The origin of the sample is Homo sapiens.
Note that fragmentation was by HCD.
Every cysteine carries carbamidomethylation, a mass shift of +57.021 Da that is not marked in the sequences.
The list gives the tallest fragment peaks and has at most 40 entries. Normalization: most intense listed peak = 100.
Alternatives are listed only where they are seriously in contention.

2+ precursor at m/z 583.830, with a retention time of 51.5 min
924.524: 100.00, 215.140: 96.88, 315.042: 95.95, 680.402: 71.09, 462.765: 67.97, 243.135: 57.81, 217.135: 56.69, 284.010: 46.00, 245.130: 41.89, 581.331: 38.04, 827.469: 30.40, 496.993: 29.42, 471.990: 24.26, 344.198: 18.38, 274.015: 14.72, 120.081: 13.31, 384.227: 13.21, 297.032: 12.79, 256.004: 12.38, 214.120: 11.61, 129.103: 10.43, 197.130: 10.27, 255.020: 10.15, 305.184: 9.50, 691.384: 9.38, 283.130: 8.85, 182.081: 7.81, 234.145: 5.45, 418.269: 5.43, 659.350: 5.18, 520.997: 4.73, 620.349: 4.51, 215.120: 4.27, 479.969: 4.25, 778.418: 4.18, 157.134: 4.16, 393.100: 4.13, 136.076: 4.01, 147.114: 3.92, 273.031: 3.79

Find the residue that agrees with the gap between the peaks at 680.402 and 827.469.
A gap of 147.067 fits phenylalanine (F), residue mass 147.068.

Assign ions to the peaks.
120.081 = imm(F) | 129.103 = y1-H2O | 136.076 = imm(Y) | 147.114 = y1 | 215.140 = a2 | 217.135 = internal PF-CO | 234.145 = y2 | 243.135 = b2 | 245.130 = internal PF | 305.184 = y3 | 344.198 = internal PFV | 418.269 = y4 | 462.765 = y8^2 | 581.331 = y5 | 620.349 = internal PFVYL | 680.402 = y6 | 691.384 = internal PFVYLA | 827.469 = y7 | 924.524 = y8

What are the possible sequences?
LEPFVYLASK
P(correct): 99%

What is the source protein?
NF-kappa-B inhibitor-interacting Ras-like protein 2 (NKIRAS2, Q9NYR9), residues 158 to 167.